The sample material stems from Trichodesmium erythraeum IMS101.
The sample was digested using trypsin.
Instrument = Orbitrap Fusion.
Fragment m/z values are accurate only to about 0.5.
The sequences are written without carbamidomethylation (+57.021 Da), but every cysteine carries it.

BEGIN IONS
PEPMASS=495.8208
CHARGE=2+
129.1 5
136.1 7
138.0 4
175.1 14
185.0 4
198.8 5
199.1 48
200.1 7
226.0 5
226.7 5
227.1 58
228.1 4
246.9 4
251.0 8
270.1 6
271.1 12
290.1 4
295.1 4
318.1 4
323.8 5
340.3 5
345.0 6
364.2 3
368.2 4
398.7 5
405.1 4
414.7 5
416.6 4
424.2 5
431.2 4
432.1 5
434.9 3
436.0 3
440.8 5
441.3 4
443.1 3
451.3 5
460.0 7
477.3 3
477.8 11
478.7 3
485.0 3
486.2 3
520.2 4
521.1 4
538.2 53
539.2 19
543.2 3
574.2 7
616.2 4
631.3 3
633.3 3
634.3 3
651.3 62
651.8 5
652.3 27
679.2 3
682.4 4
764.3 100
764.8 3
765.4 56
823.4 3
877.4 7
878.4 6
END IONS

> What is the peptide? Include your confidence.
LLLISYLR [99%]

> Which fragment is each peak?
y6 at 764.3, y5 at 651.3, b2 at 227.1, y4 at 538.2, a2 at 199.1, y4 M+1 at 539.2, y1 at 175.1, y2-NH3 at 271.1, immonium Y at 136.1, y7 at 877.4, y3 at 451.3, b3 at 340.3, y4-H2O at 520.2, y5-H2O at 633.3

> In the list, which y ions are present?
y1, y3, y4, y5, y6 and y7.

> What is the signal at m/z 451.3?
Ion: y3. m/z: 451.3. Corresponds to the last 3 residues (YLR), charge 1+.

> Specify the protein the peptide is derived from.
tRNA (guanine(46)-N(7))-methyltransferase (Tery_1288, Q116F5), residues 33 to 40.